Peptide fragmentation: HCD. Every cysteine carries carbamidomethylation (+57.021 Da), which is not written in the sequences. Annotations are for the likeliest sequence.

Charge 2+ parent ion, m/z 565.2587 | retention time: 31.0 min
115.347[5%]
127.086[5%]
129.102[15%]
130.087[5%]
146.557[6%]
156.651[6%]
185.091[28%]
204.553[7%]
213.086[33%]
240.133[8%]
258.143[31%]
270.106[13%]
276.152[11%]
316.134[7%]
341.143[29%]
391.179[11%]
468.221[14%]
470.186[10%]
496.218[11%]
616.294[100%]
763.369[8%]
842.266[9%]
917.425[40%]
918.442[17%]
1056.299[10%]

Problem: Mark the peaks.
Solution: 276.152 y2; 391.179 y3; 616.294 y5; 763.369 y6; 917.425 y8; 213.086 b2; 270.106 b3; 129.102 y1-H2O; 130.087 y1-NH3; 258.143 y2-H2O; 496.218 b5-H2O; 185.091 a2; 341.143 int PQD; 470.186 int PQDE

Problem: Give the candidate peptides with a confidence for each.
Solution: {"PDGPFPQDEK": "very strong"}

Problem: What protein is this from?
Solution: Coiled-coil domain-containing protein 134 (CCDC134, Q9H6E4), residues 91 to 100.